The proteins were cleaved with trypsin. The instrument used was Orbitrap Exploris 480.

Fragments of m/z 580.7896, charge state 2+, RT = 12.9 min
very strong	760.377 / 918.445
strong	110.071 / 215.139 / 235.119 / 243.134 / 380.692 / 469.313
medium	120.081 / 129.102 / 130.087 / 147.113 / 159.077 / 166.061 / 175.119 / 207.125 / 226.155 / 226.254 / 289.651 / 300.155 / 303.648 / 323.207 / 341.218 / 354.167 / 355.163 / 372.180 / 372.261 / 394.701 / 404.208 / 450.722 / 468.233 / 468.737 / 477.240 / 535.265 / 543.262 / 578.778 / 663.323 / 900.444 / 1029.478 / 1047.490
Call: LEGTPQC[+57.0215]SLR
ID confidence: firm
Mods: carbamidomethylation on C7 | Chemical formula: C47H81N15O17S | Calculated monoisotopic mass: 1159.5656 Da | Precursor mass error: -0.8 ppm | Cleavages seen: 7 of 9 | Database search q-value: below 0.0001 | Observed mass: 1159.565 Da | Residues the ladder does not order: C7-L9
Marked peaks: internal-GT (159.077); y1 (175.119); a2 (215.139); b2 (243.134); b3 (300.155); y6-NH3++ (372.180); y6++ (380.692); y8-H2O++ (450.722); y4 (535.265); y5 (663.323); y6 (760.377); y8 (918.445); y9-H2O (1029.478); y9 (1047.490)